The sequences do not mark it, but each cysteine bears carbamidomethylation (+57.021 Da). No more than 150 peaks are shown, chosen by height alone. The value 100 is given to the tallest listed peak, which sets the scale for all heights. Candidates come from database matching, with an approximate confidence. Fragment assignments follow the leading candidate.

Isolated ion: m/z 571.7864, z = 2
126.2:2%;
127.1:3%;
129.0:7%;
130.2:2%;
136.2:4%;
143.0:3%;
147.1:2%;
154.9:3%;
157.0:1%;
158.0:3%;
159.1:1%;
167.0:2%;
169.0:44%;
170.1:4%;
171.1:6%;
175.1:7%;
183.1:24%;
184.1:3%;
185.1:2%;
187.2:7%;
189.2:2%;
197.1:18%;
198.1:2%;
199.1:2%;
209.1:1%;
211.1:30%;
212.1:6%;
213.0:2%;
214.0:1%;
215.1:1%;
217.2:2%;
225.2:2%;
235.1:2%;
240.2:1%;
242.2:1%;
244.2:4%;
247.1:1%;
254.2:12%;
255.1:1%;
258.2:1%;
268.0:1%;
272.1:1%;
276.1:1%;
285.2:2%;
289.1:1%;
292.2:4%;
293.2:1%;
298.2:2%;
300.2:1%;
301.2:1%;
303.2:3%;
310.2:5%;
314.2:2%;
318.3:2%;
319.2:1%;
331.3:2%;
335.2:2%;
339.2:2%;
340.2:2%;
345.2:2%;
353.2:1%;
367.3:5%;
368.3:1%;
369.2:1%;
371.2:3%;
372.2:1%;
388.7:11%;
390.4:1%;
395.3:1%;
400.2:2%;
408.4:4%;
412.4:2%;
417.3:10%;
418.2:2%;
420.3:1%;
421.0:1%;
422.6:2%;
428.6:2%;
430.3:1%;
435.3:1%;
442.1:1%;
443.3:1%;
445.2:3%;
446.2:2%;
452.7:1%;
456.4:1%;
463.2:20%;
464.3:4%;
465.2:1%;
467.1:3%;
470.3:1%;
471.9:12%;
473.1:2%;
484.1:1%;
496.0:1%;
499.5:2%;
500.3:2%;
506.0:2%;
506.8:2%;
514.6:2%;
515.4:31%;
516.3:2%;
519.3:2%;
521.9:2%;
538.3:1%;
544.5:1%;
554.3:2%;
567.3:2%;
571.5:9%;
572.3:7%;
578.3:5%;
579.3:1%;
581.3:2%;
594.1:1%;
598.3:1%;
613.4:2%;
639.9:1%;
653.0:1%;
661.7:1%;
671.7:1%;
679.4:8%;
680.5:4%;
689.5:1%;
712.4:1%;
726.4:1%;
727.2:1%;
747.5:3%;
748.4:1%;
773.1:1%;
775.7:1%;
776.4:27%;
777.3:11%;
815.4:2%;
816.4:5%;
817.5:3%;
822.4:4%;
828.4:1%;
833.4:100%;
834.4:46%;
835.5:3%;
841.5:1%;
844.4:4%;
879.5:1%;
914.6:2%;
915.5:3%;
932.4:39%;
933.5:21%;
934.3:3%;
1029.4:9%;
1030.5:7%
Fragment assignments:
175.1 → y1 +R
335.2 → y2 +C
463.2 → y3 +Q
578.3 → y4 +D
679.4 → y5 +T
776.4 → y6 +P
388.7 → y6++
833.4 → y7 +G
417.3 → y7++
932.4 → y8 +V
1029.4 → y9 +P
515.4 → y9++
211.1 → b2 +LP
310.2 → b3 +V
367.3 → b4 +G
815.4 → y7-H2O
816.4 → y7-NH3
915.5 → y8-NH3
292.2 → b3-H2O
183.1 → a2
339.2 → a4
368.3 → b4 isotope
579.3 → y4 isotope
777.3 → y6 isotope
817.5 → y7-NH3 isotope
834.4 → y7 isotope
933.5 → y8 isotope
1030.5 → y9 isotope
Match: LPVGPTDQCR (prob. 99%)
Modified residues: only the fixed ones
Calculated monoisotopic mass: 1141.5550 Da
Matched intensity: 57%
Neutral mass: 1141.558 Da

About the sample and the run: The sample is from Sus scrofa domesticus. Experimental condition: strain: Yorkshire; material: seminal plasma extracellular vesicles; extract: ultracentrifugation-isolated vesicles, urea lysis, FASP trypsin digest. Proteins were subjected to digestion with trypsin. Acquired on Orbitrap Fusion with HCD. Fragment masses are of low resolution, good to about 0.5 m/z.